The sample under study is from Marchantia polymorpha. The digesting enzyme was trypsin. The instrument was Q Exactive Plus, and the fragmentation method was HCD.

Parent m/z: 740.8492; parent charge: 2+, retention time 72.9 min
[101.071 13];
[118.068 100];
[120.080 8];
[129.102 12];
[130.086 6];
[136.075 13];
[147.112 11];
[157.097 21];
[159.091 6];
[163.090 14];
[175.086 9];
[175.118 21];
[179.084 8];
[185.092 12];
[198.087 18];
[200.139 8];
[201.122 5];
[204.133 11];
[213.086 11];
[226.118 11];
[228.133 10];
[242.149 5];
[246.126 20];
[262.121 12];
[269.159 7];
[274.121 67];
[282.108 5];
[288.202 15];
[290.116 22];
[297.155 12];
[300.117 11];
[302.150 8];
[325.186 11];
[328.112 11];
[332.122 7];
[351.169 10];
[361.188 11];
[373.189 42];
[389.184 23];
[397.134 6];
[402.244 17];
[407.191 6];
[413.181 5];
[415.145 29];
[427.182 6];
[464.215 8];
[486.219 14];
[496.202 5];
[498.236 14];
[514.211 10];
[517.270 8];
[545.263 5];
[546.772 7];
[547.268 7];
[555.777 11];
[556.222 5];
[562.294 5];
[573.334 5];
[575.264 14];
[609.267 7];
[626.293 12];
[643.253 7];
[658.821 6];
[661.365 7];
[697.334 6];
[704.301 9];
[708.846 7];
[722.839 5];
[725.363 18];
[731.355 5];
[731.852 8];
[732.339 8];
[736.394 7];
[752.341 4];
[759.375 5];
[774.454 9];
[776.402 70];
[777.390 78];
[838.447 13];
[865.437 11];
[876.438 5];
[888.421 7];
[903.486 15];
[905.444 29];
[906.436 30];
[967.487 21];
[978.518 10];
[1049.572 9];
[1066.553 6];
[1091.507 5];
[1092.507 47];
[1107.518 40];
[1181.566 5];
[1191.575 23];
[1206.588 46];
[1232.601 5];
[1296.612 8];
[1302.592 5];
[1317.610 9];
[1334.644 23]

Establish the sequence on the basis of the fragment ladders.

A precursor at m/z 740.8492 with charge 2+ means a neutral mass of 1479.684 Da.

y series, read from the C-terminus, beginning at water plus a proton (19.018):
y1 147.112: +128.094 = K
y2 204.133: +57.021 = G
y3 351.169: +147.036 = M(+15.99)
y4 498.236: +147.067 = F
y5 626.293: +128.057 = Q
y6 725.363: +99.070 = V
y7 838.447: +113.084 = L/I
y8 967.487: +129.040 = E
y9 1066.553: +99.066 = V
y11 1296.612: +230.059 = a mass that would fit D + D
End of the y ladder to MH+: 184.08 = a gap consistent with P + S

We read the b series from the N-terminus, starting from a proton (1.007):
b2 185.092: +184.085 = a gap consistent with P + S
b3 300.117: +115.025 = D
b4 415.145: +115.028 = D
b5 514.211: +99.066 = V
b6 643.253: +129.042 = E

Result: [gap 184.085]DDVELVQFM[Oxidation]GK, incomplete where a mass is shown. L = Leu or Ile.

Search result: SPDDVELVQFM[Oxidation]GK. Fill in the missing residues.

SP weighs 184.085, for the gap of 184.085.
Calculated mass 1479.692 Da; observed 1479.684 Da.

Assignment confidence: 90%
Labelled peaks: y1 = 147.112 | y2 = 204.133 | y3 = 351.169 | y4 = 498.236 | y5 = 626.293 | y6 = 725.363 | y7 = 838.447 | y8 = 967.487 | y9 = 1066.553 | y11 = 1296.612 | y12(2+) = 697.334 | b2 = 185.092 | b3 = 300.117 | b4 = 415.145 | b5 = 514.211 | b6 = 643.253 | y1-H2O = 129.102 | y1-NH3 = 130.086 | y5-CH4SO = 562.294 | y5-NH3 = 609.267 | y6-CH4SO = 661.365 | y8-CH4SO = 903.486 | b3-H2O = 282.108 | b4-H2O = 397.134 | b5-H2O = 496.202 | a2 = 157.097 | a5 = 486.219 | precursor-H2O(2+) = 731.852 | precursor-NH3(2+) = 732.339 | Imm-Q = 101.071 | Imm-F = 120.080